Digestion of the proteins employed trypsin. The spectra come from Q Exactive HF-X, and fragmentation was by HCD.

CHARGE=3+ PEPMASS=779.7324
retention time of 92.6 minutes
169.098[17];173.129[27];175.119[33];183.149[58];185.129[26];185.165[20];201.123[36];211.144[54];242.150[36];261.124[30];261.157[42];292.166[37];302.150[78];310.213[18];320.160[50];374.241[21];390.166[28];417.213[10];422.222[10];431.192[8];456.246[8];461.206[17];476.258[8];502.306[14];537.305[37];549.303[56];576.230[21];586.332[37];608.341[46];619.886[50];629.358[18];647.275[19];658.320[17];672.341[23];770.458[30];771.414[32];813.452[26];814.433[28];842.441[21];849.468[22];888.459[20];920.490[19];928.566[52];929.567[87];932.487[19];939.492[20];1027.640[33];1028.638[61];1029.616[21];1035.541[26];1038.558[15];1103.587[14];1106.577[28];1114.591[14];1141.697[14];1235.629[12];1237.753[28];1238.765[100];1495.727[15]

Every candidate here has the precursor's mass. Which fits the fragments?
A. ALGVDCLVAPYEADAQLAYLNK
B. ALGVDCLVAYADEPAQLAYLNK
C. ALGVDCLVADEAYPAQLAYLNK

(A)
For the b and y ions, the match counts are 15 for A, 12 for B and 12 for C.

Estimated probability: 0.99
Ion assignments: 608.34 -> y5; 261.16 -> y2; 537.31 -> y4; 242.15 -> b3; 771.41 -> b8; 390.17 -> PYE internal; 1106.58 -> y10; 185.13 -> b2; 1035.54 -> y9; 672.34 -> b7; 842.44 -> b9; 374.24 -> y3; 576.23 -> PYEAD internal; 939.49 -> b10; 461.21 -> APYE internal; 1495.73 -> y13; 1235.63 -> y11; 456.25 -> b5